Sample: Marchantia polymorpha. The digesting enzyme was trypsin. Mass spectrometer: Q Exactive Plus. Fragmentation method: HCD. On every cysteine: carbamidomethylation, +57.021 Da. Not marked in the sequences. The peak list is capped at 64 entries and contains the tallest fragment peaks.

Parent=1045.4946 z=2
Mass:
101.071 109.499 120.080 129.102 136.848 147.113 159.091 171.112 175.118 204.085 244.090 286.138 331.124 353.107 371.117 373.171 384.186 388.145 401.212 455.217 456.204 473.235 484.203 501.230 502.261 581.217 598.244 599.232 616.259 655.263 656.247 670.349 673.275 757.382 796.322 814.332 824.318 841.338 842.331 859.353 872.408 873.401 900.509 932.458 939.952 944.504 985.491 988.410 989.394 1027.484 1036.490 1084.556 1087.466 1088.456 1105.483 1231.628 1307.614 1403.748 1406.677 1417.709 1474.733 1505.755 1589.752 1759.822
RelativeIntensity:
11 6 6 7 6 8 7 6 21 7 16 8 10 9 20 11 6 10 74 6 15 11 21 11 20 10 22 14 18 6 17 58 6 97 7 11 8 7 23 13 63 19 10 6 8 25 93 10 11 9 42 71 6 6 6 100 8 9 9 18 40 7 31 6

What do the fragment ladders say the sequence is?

The 2+ precursor at m/z 1045.4946 corresponds to a neutral mass of 2088.975 Da.

Beginning at water plus a proton (19.018), read the y ions from the C-terminus:
y1 175.118: +156.100 = R
y3 401.212: +226.094 = a gap that may be E + P (this step gives no order)
y4 502.261: +101.049 = T
y6 670.349: +168.088 = a gap that may be A + P (this step gives no order)
y7 757.382: +87.033 = S
y8 872.408: +115.026 = D
y9 985.491: +113.083 = L/I
y10 1084.556: +99.065 = V
y11 1231.628: +147.072 = F
y12 1417.709: +186.081 = W
y13 1474.733: +57.024 = G
y14 1589.752: +115.019 = D
From the final y ion to the full peptide (MH+): 500.23 = a stretch of undetermined residues

Reading the b ions from the N-terminus, with a proton (1.007) as the start:
b2 244.090: +243.083 = a gap that may be D + Q, or E + N, or G + W (this step gives no order)
b3 331.124: +87.034 = S
b4 388.145: +57.021 = G
b5 501.230: +113.085 = L/I
b6 616.259: +115.029 = D
b7 673.275: +57.016 = G
b8 859.353: +186.078 = W
b10 1105.483: +246.130 = a gap that may be F + V (this step gives no order)

Result: [gap 243.083]SGLDGWFVLDS[gap 168.088]T[gap 226.094]R, incomplete where a mass is shown. L = Leu or Ile.

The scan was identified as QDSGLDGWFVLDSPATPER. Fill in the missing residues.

Gap 243.083 -> QD (243.086)
Gap 168.088 -> PA (168.090)
Gap 226.094 -> PE (226.095)
The whole peptide comes to 2088.975 Da, against 2088.975 measured.

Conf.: 0.99
Fragment annotation: 101.071: a(1), 120.080: imm F, 159.091: imm W, 171.112: int GL, 175.118: y(1), 244.090: b(2), 286.138: int GLD, 331.124: b(3), 371.117: b(4)-NH3, 373.171: int DSGL, 384.186: y(3)-NH3, 388.145: b(4), 401.212: y(3), 473.235: a(5), 484.203: b(5)-NH3, 501.230: b(5), 502.261: y(4), 598.244: b(6)-H2O, 599.232: b(6)-NH3, 616.259: b(6), 655.263: b(7)-H2O, 656.247: b(7)-NH3, 670.349: y(6), 673.275: b(7), 757.382: y(7), 841.338: b(8)-H2O, 842.331: b(8)-NH3, 859.353: b(8), 872.408: y(8), 985.491: y(9), 988.410: b(9)-H2O, 989.394: b(9)-NH3, 1036.490: precursor-H2O++, 1084.556: y(10), 1088.456: b(10)-NH3, 1105.483: b(10), 1231.628: y(11), 1417.709: y(12), 1474.733: y(13), 1589.752: y(14)